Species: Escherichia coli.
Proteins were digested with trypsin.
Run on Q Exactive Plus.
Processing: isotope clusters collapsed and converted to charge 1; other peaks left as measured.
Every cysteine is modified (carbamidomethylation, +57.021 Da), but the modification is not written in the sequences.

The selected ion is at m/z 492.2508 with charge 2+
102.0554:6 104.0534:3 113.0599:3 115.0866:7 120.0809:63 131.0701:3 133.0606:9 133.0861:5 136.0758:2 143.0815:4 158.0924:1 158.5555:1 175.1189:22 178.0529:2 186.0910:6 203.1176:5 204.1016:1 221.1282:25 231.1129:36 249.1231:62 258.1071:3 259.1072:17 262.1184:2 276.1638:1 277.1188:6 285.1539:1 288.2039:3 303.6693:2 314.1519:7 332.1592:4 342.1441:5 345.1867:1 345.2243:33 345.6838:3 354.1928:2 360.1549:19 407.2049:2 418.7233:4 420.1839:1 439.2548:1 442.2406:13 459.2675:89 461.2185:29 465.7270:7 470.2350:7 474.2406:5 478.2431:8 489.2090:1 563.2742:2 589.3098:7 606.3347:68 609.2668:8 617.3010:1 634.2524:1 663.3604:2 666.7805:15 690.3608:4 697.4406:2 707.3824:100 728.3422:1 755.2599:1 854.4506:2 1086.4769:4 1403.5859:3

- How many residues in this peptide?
  Residues: 8.

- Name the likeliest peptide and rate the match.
  EFTFNGIR
Assignment confidence: 0.99

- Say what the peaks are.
  y6 (707.3824) | y4 (459.2675) | y5 (606.3347) | imm(F) (120.0809) | a2 (249.1231) | y3 (345.2243) | y1 (175.1189) | b3-H2O (360.1549) | b2-H2O (259.1072) | y4-NH3 (442.2406) | y5-NH3 (589.3098) | b2 (277.1188) | a1 (102.0554) | y7-H2O++ (418.7233) | y6-NH3 (690.3608) | y6-NH3++ (345.6838) | y2 (288.2039) | y7 (854.4506) | internal-FN (262.1184) | y6++ (354.1928) | y5++ (303.6693) | y1-NH3 (158.0924) | internal-TFNG (420.1839) | y6-H2O++ (345.1867) | internal-NGI (285.1539)

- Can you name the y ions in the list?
  y1, y2, y3, y4, y5, y6 and y7.

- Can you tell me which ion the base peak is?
  m/z 707.3824: y6, the last 6 residues (TFNGIR), charge 1+.

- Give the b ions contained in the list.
  b2.

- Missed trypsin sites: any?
  Zero missed sites.